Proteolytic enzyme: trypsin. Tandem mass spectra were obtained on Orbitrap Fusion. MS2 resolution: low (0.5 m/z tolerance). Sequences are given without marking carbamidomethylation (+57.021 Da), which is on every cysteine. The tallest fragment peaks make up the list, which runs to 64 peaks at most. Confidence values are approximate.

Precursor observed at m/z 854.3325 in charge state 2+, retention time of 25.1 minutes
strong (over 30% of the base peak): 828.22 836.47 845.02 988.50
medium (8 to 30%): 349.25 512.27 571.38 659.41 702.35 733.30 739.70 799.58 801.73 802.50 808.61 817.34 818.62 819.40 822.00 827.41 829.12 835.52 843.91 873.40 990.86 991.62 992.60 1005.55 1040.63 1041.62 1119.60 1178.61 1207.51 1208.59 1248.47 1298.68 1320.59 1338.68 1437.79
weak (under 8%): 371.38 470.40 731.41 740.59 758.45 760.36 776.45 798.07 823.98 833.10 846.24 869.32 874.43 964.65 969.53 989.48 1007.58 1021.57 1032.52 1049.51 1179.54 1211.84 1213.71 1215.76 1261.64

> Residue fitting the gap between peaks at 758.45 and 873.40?
Peak-to-peak difference 114.95; matches aspartate (D), residue mass 115.03.

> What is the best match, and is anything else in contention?
#1 ELGCEMDDVM[Oxidation]YDSK, 99%

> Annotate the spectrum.
349.25: y_3, 512.27: y_4, 659.41: y_5, 758.45: y_6, 873.40: y_7, 988.50: y_8, 1119.60: y_9, 1248.47: y_10, 733.30: y_12++, 835.52: b_7, 1049.51: b_9, 571.38: b_5-H2O, 702.35: b_6-H2O, 817.34: b_7-H2O, 1178.61: b_10-H2O, 1021.57: a_9, 845.02: prec-H2O++, 874.43: y_7 isotope, 989.48: y_8 isotope, 1179.54: b_10-H2O isotope